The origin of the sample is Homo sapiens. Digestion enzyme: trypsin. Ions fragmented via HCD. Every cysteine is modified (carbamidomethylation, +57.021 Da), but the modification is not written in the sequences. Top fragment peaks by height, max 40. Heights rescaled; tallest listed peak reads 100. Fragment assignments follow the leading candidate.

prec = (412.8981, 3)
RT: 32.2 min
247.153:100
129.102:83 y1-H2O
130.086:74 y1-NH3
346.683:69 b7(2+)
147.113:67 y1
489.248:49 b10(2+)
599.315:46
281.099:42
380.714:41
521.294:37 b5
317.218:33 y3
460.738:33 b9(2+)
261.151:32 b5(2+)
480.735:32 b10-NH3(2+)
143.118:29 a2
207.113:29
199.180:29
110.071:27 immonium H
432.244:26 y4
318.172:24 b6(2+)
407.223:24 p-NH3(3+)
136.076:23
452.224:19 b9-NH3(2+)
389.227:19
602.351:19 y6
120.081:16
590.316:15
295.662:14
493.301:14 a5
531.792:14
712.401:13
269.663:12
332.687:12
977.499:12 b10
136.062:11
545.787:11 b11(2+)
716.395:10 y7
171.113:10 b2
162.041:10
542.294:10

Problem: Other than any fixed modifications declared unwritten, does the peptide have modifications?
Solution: No modifications to list.

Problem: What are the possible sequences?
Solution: GIRGHNGLDGLK
Chance of being right: 0.99
Close rivals: -

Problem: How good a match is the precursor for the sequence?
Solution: The calculated value is m/z 412.8984, and the resulting error is -0.8 ppm.

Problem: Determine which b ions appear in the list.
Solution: b2, b5, b6, b7, b9, b10 and b11.

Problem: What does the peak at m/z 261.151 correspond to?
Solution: The peak at m/z 261.151 is assigned to b5(2+), which represents the first 5 residues (GIRGH), charge 2+.